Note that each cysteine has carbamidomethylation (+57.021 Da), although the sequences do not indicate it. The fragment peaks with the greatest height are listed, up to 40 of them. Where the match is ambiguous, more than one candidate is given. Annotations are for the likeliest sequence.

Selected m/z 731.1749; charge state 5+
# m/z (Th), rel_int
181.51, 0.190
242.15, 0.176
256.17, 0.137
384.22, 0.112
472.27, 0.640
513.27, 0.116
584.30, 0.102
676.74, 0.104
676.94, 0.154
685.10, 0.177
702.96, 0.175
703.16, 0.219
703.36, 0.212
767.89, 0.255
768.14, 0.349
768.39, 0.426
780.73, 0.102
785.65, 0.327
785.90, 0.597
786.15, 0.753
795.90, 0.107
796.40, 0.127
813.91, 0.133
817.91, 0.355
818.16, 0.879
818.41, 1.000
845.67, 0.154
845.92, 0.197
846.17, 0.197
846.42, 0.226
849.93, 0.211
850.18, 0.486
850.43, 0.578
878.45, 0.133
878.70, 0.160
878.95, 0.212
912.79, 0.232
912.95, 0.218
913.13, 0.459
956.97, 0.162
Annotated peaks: y8 2+ 472.27, y15 2+ 795.90, y17 2+ 912.95, y22 3+ 780.73, y23 3+ 818.41, y26 3+ 912.79, b3 256.17, b4 384.22, b5 513.27, b6 584.30, y15 2+ isotope 796.40, y26 3+ isotope 913.13
Call: AALQEAGFKPGELSDLLSPHGMGLSSDVRPDTISR
P(correct): 90%
Runners-up: nothing close
Mods: none
Chemical formula: C157H255N45O53S
Precursor mass error: +0.5 ppm
Intensity explained: 29%
Organism: Chlamydomonas reinhardtii
Neutral mass: 3650.838 Da
Residues whose order the peaks leave open: A1-L3, G7-K9, P10-E12, S14-S18, P19-H20, G21-D27, V28-R35

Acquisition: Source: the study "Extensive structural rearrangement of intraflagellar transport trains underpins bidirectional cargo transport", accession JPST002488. Organism(s): Chlamydomonas reinhardtii. Sample details: strain: CC-4422 (dhc1b-3, mt+); genotype: dhc1b-3 temperature-sensitive dynein-2 heavy chain mutant; material: cilia; treatment: 34 °C for 10 hours, in situ DSSO cross-linking; medium: Tris-acetate-phosphate (TAP); extract: DSSO cross-linked peptides, size exclusion chromatography fraction; fraction: SEC A4. The enzyme used for digestion was trypsin. These spectra were measured on Orbitrap Eclipse.